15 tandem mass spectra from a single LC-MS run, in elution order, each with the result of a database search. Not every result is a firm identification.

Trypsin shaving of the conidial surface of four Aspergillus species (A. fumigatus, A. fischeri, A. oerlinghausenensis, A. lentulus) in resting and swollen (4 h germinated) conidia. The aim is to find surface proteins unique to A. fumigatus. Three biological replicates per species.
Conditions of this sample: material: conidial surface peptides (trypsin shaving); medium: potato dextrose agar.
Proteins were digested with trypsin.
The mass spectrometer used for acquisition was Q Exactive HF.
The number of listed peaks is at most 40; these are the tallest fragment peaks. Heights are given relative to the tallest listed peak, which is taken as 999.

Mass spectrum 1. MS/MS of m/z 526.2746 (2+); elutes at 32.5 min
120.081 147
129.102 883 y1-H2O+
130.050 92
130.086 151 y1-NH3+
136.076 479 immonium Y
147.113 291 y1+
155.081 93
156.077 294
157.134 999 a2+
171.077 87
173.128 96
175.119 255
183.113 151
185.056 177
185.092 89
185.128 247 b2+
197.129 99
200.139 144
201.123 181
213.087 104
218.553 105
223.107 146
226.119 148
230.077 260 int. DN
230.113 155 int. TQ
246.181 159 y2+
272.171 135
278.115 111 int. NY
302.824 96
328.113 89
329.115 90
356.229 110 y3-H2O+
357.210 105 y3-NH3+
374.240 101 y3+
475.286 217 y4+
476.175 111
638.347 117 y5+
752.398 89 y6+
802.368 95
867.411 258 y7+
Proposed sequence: ALDNYTQVK, 0.99

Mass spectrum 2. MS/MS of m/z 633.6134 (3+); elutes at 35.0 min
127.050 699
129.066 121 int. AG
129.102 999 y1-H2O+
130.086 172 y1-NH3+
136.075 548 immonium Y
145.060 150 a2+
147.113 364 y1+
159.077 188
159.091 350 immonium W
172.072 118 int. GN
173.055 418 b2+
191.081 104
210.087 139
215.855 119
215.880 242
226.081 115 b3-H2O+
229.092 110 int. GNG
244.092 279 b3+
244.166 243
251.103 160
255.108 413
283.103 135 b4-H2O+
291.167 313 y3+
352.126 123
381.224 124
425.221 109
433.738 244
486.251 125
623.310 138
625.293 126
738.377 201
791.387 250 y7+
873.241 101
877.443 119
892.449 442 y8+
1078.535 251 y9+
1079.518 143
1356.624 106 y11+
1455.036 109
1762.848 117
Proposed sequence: GDAGNGADYWTSRQEGSK, 0.90

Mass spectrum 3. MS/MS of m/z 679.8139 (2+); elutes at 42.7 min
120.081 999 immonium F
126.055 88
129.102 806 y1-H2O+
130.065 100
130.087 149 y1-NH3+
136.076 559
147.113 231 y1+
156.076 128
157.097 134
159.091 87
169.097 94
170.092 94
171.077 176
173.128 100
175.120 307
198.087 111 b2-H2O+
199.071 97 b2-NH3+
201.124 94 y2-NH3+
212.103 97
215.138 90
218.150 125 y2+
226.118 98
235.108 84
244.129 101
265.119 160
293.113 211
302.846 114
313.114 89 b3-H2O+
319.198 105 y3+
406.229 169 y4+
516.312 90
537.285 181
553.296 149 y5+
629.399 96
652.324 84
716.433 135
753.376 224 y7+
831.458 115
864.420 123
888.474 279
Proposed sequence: QSDFQAEFSTAK, 0.99

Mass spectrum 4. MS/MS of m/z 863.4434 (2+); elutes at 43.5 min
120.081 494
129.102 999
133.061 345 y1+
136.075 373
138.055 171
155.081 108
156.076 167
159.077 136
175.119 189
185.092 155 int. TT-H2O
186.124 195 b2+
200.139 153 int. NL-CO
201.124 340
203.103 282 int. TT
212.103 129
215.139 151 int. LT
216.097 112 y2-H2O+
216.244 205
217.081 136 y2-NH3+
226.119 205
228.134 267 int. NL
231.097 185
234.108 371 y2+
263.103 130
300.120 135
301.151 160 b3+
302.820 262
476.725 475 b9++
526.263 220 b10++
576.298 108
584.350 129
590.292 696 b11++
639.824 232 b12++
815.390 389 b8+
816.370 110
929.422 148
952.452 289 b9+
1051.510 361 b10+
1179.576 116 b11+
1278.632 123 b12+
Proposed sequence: KGDATNLDHVQVLTTN, 0.99

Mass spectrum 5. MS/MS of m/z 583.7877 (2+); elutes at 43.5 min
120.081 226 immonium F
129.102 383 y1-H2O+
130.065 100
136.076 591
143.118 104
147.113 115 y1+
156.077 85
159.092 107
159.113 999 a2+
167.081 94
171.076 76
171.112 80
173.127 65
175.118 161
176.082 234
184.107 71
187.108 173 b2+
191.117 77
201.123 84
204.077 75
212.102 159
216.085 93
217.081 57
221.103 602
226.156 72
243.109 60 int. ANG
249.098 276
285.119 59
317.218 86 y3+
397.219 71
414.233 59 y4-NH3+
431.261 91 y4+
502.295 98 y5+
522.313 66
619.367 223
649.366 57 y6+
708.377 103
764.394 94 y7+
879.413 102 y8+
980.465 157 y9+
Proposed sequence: SVTDDFANGIK, 0.99

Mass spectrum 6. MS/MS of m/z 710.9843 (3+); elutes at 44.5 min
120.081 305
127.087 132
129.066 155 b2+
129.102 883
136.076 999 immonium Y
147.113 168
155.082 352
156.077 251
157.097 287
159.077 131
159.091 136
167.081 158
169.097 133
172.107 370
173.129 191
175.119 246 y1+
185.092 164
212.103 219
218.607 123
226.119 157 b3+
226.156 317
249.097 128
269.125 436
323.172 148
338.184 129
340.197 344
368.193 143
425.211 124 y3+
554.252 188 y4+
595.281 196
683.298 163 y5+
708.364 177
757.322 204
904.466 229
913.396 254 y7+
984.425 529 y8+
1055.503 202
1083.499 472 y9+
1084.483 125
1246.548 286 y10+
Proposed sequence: GAPSNSYAHYVATEEEYSR, 0.99

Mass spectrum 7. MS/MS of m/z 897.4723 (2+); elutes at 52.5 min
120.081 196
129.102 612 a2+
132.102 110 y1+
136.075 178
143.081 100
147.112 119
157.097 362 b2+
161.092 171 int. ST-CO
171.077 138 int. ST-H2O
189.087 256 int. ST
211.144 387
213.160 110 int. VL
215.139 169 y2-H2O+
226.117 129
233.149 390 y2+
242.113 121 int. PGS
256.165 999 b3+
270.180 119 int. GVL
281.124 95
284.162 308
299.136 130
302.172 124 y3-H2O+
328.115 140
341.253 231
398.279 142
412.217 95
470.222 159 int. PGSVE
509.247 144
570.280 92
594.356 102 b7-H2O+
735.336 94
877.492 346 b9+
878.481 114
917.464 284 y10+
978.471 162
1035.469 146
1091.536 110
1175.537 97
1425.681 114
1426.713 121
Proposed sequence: VGVLGSVQHPGSVEGASTL, 0.90

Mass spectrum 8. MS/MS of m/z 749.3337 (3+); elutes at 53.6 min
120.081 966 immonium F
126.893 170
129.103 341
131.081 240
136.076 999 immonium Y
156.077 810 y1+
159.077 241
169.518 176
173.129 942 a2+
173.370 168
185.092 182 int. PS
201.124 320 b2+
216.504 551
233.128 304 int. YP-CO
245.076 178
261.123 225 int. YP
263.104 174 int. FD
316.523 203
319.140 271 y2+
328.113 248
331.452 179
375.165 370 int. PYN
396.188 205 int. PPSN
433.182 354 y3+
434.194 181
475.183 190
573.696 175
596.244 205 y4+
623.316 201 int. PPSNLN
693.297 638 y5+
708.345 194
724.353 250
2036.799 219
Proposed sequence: SLPPSNLNTFDGM[+15.9949]YPYNYH, 0.90

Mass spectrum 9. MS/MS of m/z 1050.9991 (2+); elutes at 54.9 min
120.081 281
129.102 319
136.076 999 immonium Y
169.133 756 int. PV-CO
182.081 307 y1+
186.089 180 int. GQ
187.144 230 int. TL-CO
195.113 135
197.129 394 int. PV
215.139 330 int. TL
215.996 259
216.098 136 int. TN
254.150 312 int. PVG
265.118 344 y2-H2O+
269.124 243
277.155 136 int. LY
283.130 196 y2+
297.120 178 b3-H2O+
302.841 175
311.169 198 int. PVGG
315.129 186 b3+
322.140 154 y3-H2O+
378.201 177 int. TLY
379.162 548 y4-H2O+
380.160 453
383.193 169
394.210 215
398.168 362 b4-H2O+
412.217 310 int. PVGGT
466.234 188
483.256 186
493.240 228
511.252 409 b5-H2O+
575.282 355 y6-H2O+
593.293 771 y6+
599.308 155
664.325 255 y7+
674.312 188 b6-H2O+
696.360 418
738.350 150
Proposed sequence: EGQTLYVGTNGGLM[+15.9949]APVGGTY, 0.90

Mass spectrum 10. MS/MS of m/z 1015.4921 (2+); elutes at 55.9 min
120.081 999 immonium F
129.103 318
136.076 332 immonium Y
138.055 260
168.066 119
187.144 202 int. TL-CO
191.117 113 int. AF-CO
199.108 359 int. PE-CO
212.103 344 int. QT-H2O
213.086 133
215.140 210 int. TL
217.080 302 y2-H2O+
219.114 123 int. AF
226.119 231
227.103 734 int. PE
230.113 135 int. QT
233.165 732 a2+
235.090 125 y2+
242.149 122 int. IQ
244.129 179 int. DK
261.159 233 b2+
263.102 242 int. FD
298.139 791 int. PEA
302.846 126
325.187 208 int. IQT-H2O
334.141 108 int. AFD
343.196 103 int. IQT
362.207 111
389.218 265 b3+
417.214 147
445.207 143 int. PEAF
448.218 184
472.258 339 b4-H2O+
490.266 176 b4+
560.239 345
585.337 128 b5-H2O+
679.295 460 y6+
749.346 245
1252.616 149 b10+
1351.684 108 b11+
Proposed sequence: FIQTLYEDKNVPEAFDT, 0.90

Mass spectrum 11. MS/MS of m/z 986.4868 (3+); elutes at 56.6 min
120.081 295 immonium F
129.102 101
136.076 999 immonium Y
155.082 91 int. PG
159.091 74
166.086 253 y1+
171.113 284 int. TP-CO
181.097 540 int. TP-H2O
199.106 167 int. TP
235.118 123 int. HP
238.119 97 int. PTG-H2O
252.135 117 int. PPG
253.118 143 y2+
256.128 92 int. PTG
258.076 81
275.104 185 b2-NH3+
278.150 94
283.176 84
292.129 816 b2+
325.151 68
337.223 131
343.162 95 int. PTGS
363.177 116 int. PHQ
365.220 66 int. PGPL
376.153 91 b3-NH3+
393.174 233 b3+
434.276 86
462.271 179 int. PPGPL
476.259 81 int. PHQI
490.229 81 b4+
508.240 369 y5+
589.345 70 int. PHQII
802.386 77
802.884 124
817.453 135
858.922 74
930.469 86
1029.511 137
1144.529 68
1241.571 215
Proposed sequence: YQTPPGPLPQQDSSHPHQIILDPTGSF, 0.60

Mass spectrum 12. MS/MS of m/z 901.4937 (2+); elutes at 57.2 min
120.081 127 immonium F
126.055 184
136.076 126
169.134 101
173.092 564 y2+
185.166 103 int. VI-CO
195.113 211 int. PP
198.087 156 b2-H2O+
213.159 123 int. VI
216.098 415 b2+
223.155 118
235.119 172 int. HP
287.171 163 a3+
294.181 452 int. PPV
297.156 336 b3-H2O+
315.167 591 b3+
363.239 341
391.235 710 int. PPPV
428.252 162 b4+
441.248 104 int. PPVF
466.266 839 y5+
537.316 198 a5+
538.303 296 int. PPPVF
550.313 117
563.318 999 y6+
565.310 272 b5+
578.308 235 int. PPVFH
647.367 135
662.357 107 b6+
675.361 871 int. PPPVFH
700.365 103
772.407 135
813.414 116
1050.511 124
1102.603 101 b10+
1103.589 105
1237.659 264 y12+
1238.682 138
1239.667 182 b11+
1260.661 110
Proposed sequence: NTVIHPPPVFHPPPVPG, 0.99

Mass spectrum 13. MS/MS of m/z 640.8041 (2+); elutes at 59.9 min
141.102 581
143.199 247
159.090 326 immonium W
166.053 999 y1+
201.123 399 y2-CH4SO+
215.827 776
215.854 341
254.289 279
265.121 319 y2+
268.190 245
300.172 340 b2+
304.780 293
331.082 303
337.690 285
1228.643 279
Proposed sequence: IWSAVDMVNVM[+15.9949], 0.80

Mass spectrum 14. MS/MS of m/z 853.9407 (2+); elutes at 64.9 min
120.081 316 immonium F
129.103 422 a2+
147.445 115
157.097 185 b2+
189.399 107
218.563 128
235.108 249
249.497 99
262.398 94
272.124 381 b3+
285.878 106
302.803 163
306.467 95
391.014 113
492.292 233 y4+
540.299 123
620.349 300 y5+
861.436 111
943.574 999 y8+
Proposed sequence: GVDFTEDPLLQGRLF, 0.90

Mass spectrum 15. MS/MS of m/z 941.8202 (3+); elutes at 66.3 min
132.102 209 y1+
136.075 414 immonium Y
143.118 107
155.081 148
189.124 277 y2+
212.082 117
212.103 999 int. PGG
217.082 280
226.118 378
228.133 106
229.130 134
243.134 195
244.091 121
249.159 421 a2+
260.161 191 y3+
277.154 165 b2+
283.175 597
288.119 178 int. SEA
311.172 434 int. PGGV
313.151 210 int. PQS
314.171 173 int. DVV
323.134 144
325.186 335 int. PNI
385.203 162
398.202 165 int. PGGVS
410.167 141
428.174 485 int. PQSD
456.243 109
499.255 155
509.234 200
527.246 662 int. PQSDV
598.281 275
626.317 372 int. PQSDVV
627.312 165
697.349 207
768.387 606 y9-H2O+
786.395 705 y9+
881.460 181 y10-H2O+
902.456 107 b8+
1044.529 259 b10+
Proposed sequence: YLPQSDVVAAIEALNEPNIPGGVSEAGL, 0.90